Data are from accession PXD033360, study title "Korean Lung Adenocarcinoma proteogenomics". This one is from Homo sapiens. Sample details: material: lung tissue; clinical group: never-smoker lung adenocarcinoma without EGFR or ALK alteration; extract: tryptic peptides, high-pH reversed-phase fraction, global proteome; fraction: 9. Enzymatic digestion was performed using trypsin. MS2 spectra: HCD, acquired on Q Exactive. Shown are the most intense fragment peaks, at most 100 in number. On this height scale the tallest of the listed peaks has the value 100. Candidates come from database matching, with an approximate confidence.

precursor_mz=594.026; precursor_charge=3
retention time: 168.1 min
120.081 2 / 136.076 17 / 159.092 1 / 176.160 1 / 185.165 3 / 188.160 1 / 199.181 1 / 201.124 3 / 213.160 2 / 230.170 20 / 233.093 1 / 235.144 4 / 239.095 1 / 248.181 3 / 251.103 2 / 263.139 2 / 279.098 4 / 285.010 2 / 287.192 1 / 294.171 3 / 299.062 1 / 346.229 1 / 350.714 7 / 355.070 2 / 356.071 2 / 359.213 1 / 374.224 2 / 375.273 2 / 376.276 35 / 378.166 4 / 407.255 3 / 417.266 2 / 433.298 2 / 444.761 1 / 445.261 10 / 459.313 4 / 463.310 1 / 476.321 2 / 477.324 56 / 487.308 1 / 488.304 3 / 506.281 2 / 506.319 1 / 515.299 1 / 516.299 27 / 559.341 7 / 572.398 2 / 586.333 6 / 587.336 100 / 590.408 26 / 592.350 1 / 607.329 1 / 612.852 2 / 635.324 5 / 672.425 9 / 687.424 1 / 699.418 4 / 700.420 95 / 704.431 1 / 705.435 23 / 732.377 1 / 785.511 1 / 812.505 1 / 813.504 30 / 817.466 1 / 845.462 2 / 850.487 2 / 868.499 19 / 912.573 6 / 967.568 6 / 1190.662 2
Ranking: {"[TMT6plex]-GSAAAIIVYDITK[TMT6plex]": "99%"}
Modifications: a TMT 6/10/11-plex tag on the N-terminus and a TMT 6/10/11-plex tag on K13
Calculated mass: 1779.0548 Da
Intensity explained: 87%
Backbone bonds with an ion: 12 of 12
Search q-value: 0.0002
Protein: Ras-related protein Rab-22A (RAB22A, Q9UL26)
Species: Homo sapiens
Precursor neutral mass: 1779.056 Da
Matched peaks:
587.34 b5+
700.42 b6+
477.32 y2+
376.28 y1+
813.50 b7+
516.30 b4+
590.41 y3+
705.44 y4+
230.17 tag ion
868.50 y5+
136.08 Y immonium
445.26 b3+
672.43 a6+
559.34 a5+
967.57 y6+
912.57 b8+
378.17 internal VYD
235.14 internal VY-CO
279.10 internal YD
459.31 y2-H2O+
185.17 internal IV-CO
488.30 a4+
251.10 internal YD-CO
374.22 b2+
213.16 internal IV
1190.66 b10+
263.14 internal VY
850.49 y5-H2O+
417.27 a3+
572.40 y3-H2O+
785.51 a7+
687.42 y4-H2O+
287.19 b1+
346.23 a2+